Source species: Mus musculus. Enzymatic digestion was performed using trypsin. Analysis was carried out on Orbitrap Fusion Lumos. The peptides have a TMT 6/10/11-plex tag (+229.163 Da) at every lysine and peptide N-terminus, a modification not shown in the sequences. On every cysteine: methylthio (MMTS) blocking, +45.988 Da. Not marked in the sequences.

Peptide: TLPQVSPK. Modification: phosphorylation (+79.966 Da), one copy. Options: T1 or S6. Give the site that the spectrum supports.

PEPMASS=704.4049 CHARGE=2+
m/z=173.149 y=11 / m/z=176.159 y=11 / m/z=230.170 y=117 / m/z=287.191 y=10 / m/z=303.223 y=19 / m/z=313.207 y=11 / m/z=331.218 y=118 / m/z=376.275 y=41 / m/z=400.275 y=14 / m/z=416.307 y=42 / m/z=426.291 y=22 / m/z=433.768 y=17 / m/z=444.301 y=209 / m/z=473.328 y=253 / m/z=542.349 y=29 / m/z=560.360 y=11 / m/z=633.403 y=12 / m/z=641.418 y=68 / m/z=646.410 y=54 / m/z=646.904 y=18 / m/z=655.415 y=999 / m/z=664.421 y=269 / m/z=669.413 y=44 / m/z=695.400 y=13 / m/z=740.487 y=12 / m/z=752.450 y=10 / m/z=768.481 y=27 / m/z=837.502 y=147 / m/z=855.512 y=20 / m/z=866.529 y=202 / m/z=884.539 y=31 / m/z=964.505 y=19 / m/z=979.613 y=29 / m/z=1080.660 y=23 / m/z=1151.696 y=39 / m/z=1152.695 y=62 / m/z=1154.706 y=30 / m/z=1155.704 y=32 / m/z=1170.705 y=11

The modification sits at S6, so the peptide is TLPQVS(+79.97)PK. Ion(s) b1 at 331.218, b2 at 444.301 and b4 at 669.413: match for S6, no match for T1.

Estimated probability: 99%
Peak assignments:
376.275	y1
473.328	y2
964.505	y6
331.218	b1
444.301	b2
669.413	b4
768.481	b5
542.349	y3-98
641.418	y4-98
866.529	y6-98
433.768	y6-98^2+
979.613	y7-98
426.291	b2-18
837.502	b6-98
303.223	a1
416.307	a2
740.487	a5
655.415	parent-98^2+
695.400	parent-18^2+
230.170	intact tag